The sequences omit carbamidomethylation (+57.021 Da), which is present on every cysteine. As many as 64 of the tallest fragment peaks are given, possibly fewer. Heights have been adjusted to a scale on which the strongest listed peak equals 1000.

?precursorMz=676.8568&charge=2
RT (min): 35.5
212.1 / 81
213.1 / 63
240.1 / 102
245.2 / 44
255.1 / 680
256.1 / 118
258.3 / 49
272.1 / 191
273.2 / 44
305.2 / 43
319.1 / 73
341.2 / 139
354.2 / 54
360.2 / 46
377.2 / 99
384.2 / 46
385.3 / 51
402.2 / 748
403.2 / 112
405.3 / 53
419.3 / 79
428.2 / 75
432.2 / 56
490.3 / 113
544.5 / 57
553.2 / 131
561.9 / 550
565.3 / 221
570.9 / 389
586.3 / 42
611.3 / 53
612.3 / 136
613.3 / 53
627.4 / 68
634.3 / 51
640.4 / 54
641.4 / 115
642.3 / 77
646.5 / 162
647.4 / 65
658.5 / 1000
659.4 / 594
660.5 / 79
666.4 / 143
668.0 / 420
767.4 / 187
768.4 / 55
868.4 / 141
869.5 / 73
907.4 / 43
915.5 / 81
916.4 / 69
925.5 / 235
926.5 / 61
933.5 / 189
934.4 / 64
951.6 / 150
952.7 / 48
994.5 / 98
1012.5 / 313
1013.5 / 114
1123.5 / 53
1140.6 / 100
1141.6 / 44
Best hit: VLQSGTTTYPSAK
Probability: 99%
PTMs: none | Chemical formula: C59H97N15O21 | Error: +0.5 ppm | Intensity explained: 50% | Bonds covered: 10 of 12 | Protein match: Putative Zn-dependent peptidase (HNR31_003375, A0A7V9Z9H2) | Position in protein: 49-61 | Protein's organism: Thermaerobacillus caldiproteolyticus
Peak labels: {"305.2": "y3", "341.2": "b3", "402.2": "y4", "403.2": "y4 isotope", "428.2": "b4", "561.9": "y11-H2O 2+", "565.3": "y5", "570.9": "y11 2+", "586.3": "b6", "627.4": "y12 2+", "666.4": "y6", "668.0": "prec-H2O 2+", "767.4": "y7", "768.4": "y7 isotope", "868.4": "y8", "869.5": "y8 isotope", "907.4": "y9-H2O", "925.5": "y9", "926.5": "y9 isotope", "933.5": "b9-H2O", "951.6": "b9", "952.7": "b9 isotope", "994.5": "y10-H2O", "1012.5": "y10", "1013.5": "y10 isotope", "1123.5": "y11-NH3", "1140.6": "y11", "1141.6": "y11 isotope"}

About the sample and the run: The biological material was derived from Thermaerobacillus caldiproteolyticus. The sample: strain: 1A02591; material: culture supernatant (secretome); medium: casein medium (0.3% casein, 0.2% yeast extract, artificial seawater, pH 7.5); time: 12 h growth at 55°C; extract: TCA/acetone precipitated proteins, trypsin digest; genome: JAEILW000000000. Protein cleavage by trypsin. Instrument used: LTQ Orbitrap Elite. Fragmentation used: CID. Fragments were measured at unit resolution, so match them within 0.5 m/z.